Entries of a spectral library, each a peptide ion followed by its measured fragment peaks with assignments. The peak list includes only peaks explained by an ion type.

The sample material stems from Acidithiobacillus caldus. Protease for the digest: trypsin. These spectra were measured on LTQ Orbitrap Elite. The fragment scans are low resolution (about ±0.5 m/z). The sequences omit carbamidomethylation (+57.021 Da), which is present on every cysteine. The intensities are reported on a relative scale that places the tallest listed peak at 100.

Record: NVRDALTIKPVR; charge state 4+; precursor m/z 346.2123
m=175.04 i=6 y1+; m=197.05 i=29 b2-NH3+; m=214.03 i=67 b2+; m=357.23 i=100 y6++; m=390.22 i=92 y10+++;
m=499.32 i=5 y4+
Probability correct: 0.95

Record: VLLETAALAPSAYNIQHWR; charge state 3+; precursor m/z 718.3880
m=344.20 i=50 y2-NH3+; m=361.23 i=22 y2+; m=498.33 i=23 y3+; m=636.45 i=37 y10++; m=671.90 i=65 y11++;
m=764.01 i=90 y13++; m=799.47 i=75 y14++; m=850.05 i=77 y15++; m=905.57 i=23 y16-H2O++; m=914.56 i=88 y16++;
m=962.13 i=29 y17-H2O++; m=971.13 i=100 y17++
Probability correct: 0.99

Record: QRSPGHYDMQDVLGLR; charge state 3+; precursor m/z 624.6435
m=332.15 i=40 b6++; m=345.22 i=30 y3+; m=413.72 i=32 b7++; m=458.33 i=49 y4+; m=471.25 i=70 b8++;
m=526.34 i=26 b5+; m=557.40 i=88 y5+; m=600.79 i=38 b10++; m=618.66 i=52 precursor-H2O+++; m=658.31 i=46 b11++;
m=663.40 i=45 b6+; m=672.46 i=79 y6+; m=673.47 i=21 y6+ 13C; m=707.85 i=33 b12++; m=794.44 i=17 y14++;
m=800.50 i=76 y7+; m=801.49 i=28 y7+ 13C; m=872.42 i=13 y15++; m=931.53 i=100 y8+; m=932.55 i=43 y8+ 13C;
m=1046.56 i=76 y9+; m=1047.58 i=44 y9+ 13C; m=1209.62 i=18 y10+
Probability correct: 0.99